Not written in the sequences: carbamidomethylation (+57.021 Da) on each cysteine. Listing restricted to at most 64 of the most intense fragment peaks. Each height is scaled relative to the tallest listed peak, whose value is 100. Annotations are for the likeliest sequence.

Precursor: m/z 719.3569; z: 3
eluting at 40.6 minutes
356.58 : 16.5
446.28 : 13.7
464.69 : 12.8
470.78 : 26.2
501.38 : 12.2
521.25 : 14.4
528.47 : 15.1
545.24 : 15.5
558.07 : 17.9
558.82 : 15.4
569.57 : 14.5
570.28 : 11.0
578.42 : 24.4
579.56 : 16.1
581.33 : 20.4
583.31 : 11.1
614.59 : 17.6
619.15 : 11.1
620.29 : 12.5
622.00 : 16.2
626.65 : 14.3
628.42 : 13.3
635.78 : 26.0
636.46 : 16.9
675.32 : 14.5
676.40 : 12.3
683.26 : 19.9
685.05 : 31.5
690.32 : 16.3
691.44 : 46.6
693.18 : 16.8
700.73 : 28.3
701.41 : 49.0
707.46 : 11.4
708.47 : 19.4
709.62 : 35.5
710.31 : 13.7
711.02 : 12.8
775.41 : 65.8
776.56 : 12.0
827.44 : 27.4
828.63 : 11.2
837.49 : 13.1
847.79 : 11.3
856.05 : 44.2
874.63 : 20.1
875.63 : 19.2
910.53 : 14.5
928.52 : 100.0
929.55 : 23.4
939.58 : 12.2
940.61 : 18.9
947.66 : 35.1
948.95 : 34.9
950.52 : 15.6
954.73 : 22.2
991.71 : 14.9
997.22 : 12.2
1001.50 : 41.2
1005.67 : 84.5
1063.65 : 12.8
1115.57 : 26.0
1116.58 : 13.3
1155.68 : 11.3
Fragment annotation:
446.28 y3
827.44 y6
928.52 y7
521.25 y8++
1155.68 y9
578.42 y9++
691.44 y11++
628.42 b5
775.41 b6
1001.50 b8
501.38 b8++
1115.57 b9
856.05 b14++
948.95 b15++
1005.67 b16++
776.56 b6 iso1
828.63 y6 iso1
929.55 y7 iso1
1116.58 b9 iso1
Top candidate: VWRGEFPENITDHEWLK (99%)
Modified residues: none
Calculated monoisotopic mass: 2155.0487 Da
Precursor error: +0.1 ppm
Explained intensity: 43%
Bond coverage: 9 of 16
Organism: Bacillus subtilis

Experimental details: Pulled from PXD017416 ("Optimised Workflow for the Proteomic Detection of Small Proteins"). The sample is from Bacillus subtilis subsp. subtilis str. 168. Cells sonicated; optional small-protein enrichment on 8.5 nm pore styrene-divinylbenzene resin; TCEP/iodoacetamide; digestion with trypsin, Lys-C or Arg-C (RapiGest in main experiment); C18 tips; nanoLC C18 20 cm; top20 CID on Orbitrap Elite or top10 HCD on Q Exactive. Sample conditions: strain: 168 trp+; material: cells (intracellular proteins); extract: Lys-C digest; method: LTQ Orbitrap Elite, CID. Protein cleavage by trypsin. Ion dissociation was performed by CID. Fragments were measured at unit resolution, so match them within 0.5 m/z.